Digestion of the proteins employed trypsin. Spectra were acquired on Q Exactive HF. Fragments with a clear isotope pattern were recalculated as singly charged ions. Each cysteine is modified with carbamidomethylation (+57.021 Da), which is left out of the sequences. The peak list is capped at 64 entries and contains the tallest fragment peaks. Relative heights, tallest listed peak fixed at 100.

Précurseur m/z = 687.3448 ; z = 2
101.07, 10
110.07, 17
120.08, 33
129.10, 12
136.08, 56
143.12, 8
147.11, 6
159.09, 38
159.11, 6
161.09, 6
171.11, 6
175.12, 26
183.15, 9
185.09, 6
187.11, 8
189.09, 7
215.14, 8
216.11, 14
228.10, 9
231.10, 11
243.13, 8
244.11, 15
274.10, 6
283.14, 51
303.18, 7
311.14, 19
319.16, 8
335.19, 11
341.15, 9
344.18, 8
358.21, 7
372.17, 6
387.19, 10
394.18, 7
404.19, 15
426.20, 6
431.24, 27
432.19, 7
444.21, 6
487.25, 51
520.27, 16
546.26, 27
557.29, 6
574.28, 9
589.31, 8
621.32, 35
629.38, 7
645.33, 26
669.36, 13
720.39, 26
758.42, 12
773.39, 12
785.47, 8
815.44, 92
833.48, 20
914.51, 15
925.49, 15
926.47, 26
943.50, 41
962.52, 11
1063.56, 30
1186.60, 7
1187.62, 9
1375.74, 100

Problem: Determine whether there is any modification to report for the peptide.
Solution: No, none to report.

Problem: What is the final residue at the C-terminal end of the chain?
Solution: The residue is lysine (K).

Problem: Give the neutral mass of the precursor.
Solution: 1372.675 Da, which is the difference m/z − 1.00728 multiplied by 2.

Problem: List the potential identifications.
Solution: YFTELVTGQTSK
Confidence: very likely
Not ruled out: none close

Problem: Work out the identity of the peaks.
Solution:
imm. Y	136.08
a2	283.14
y6	621.32
imm. F	120.08
y10	1063.56
y7	720.39
y8	833.48
b2	311.14
y5	520.27
y1-H2O	129.10
y3	335.19
y9	962.52
imm. Q	101.07
int. TEL	344.18
b3-H2O	394.18
y1	147.11

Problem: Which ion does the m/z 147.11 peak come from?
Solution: m/z 147.11, ion y1, the last residue (K), charge 1+.

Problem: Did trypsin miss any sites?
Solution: Missed sites: 0.

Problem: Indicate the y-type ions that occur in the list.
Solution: y1, y3, y5, y6, y7, y8, y9 and y10.